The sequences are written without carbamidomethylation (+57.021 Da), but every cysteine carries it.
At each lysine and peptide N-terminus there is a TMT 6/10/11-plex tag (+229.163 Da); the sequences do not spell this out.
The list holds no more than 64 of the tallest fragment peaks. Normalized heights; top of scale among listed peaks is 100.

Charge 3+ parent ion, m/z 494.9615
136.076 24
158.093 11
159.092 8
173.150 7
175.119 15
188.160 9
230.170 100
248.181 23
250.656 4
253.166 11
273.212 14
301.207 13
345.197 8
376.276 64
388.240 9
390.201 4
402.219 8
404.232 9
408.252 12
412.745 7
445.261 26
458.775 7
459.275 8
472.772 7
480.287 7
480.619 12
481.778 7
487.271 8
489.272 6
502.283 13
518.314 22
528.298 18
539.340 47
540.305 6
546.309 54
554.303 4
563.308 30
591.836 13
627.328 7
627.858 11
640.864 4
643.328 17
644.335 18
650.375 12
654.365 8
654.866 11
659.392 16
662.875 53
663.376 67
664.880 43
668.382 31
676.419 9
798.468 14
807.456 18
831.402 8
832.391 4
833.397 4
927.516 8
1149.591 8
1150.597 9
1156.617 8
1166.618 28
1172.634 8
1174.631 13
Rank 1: ASGTLREYK
Confidence in the match: confident
Mods: only the fixed ones; Molecular formula: C60[13C]8H113N15[15N]2O19; Calculated monoisotopic mass: 1481.8608 Da; Precursor mass error: +1.3 ppm; Species: Homo sapiens; Order not fixed by the main ion series: none
Peak assignments: 136.076 is imm Y, 230.170 is whole tag, 273.212 is a1, 301.207 is b1, 376.276 is y1, 388.240 is b2, 404.232 is y4-NH3++, 408.252 is b6++, 412.745 is y4++, 445.261 is b3, 472.772 is b7++, 518.314 is a4, 528.298 is b4-H2O, 539.340 is y2, 546.309 is b4, 554.303 is b8++, 591.836 is y8++, 650.375 is y3-H2O, 659.392 is b5, 668.382 is y3, 798.468 is b6-NH3, 807.456 is y4-NH3, 927.516 is b7-NH3

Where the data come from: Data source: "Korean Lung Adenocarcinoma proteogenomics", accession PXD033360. The sample was sourced from Homo sapiens. The sample: material: lung tissue; clinical group: never-smoker lung adenocarcinoma without EGFR or ALK alteration; extract: tryptic peptides, high-pH reversed-phase fraction, global proteome; fraction: 1. The proteins had been digested by trypsin. Tandem mass spectra were obtained on Q Exactive by means of HCD fragmentation.